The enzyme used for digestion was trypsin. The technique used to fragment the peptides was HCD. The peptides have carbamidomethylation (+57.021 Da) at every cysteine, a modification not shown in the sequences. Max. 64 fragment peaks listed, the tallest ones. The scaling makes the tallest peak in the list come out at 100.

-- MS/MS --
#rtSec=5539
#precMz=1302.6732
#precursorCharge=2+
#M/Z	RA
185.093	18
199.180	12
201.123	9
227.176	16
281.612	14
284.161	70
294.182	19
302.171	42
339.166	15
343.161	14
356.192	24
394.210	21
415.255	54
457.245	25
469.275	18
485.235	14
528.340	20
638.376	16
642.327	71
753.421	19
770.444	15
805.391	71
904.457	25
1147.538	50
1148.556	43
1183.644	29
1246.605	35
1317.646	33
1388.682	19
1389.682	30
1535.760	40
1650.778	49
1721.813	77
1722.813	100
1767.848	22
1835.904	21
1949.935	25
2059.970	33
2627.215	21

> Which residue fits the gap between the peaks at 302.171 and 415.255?
The spacing comes out at 113.084. That corresponds to leucine or isoleucine (L/I), residue mass 113.084.

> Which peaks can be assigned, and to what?
294.182 = y2, 457.245 = y3, 642.327 = y5, 805.391 = y6, 904.457 = y7, 1147.538 = y9, 1246.605 = y10, 1317.646 = y11, 1388.682 = y12, 1535.760 = y13, 1650.778 = y14, 1721.813 = y15, 302.171 = b3, 415.255 = b4, 528.340 = b5, 770.444 = b7, 2059.970 = y18-NH3, 185.093 = b2-H2O, 284.161 = b3-H2O, 753.421 = b7-NH3, 199.180 = int(LL-CO), 201.123 = int(TV), 227.176 = int(LL), 343.161 = int(VNE), 356.192 = int(LQN), 469.275 = int(LLQN), 1389.682 = y12 isotope, 1722.813 = y15 isotope

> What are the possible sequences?
TTVLLQNIADFAAVNEVYGQYFK (99%)

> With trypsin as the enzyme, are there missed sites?
No missed cleavages.

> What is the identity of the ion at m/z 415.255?
It is b4 at m/z 415.255: the first 4 residues (TTVL), charge 1+.

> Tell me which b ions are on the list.
b3, b4, b5 and b7.